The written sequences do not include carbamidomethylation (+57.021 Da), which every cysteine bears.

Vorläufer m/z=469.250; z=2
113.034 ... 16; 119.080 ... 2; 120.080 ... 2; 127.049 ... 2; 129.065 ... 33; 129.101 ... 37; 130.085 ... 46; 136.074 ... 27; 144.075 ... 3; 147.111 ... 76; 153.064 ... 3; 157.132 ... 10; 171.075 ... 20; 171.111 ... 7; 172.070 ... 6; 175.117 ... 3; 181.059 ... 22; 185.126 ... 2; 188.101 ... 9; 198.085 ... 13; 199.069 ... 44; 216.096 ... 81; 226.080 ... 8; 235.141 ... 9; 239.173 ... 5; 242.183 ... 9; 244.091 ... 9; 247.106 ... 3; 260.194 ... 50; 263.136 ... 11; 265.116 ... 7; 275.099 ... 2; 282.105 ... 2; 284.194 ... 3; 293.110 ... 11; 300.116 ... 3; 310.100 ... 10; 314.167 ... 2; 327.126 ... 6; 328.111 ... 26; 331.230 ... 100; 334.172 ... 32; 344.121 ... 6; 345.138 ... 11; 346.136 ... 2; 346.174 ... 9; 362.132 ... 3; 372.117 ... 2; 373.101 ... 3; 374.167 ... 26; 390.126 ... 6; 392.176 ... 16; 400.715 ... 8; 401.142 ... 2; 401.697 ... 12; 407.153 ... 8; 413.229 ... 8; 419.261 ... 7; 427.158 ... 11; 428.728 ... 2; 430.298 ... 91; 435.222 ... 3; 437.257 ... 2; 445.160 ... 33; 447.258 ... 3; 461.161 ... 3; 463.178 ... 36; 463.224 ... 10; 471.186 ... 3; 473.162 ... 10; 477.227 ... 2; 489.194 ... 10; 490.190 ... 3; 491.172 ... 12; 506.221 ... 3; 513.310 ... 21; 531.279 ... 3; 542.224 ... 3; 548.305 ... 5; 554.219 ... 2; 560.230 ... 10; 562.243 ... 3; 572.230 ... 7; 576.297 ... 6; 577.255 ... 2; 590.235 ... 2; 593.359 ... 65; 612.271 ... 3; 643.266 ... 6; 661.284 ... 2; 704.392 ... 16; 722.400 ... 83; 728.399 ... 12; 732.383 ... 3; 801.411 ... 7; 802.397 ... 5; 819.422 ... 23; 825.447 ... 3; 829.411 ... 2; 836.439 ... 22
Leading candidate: TNEYVAIK (99%)
Molecular formula: C42H68N10O14
Monoisotopic mass: 936.4916 Da
Intensity explained: 70%
Backbone bonds with an ion: 7 of 7
Precursor neutral mass: 936.485 Da
Interpreted peaks: 147.11 y1; 260.19 y2; 331.23 y3; 430.30 y4; 593.36 y5; 722.40 y6; 836.44 y7; 216.10 b2; 345.14 b3; 129.10 y1-H2O; 130.09 y1-NH3; 242.18 y2-H2O; 704.39 y6-H2O; 819.42 y7-NH3; 198.09 b2-H2O; 199.07 b2-NH3; 327.13 b3-H2O; 328.11 b3-NH3; 490.19 b4-H2O; 491.17 b4-NH3; 590.24 b5-NH3; 188.10 a2; 157.13 int AI-CO; 171.11 int VA; 185.13 int AI; 226.08 int NE-H2O; 235.14 int YV-CO; 244.09 int NE; 263.14 int YV; 265.12 int EY-CO; 275.10 int EY-H2O; 284.19 int VAI; 293.11 int EY; 334.17 int YVA; 374.17 int EYV-H2O; 392.18 int EYV; 407.15 int NEY; 447.26 int YVAI; 506.22 int NEYV; 136.07 imm. Y

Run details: The material is from Homo sapiens. The spectra were recorded with HCD fragmentation.